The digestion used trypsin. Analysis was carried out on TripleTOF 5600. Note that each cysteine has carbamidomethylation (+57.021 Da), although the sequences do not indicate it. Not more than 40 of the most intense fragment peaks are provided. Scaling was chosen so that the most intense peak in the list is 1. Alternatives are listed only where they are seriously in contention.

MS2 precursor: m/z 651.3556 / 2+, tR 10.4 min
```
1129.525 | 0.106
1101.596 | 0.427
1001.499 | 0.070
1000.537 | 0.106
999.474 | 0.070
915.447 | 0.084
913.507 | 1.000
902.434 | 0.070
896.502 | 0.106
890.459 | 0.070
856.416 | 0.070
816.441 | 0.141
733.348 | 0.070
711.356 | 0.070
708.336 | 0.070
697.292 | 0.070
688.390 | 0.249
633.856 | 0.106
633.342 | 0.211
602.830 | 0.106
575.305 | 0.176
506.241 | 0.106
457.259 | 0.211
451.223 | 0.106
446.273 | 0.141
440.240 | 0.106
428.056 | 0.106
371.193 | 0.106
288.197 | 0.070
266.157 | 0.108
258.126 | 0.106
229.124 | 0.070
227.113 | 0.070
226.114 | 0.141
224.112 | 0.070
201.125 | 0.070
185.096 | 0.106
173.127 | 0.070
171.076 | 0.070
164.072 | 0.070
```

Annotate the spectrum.
446.273 is y4 | 575.305 is y5 +E | 688.390 is y6 +L | 913.507 is y8 +PQ | 457.259 is y8^2 | 1000.537 is y9 +S | 1101.596 is y10 +T | 201.125 is b2 +VT | 371.193 is b4-H2O | 173.127 is a2

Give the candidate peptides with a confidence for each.
VTTSPQLESLAR (0.99)

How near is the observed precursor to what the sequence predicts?
The expected m/z is 651.3566, making the error -1.6 ppm.

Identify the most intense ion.
For m/z 913.507, the assignment is y8: the last 8 residues (PQLESLAR), charge 1+.

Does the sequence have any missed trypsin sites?
None were missed.

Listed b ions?
b2.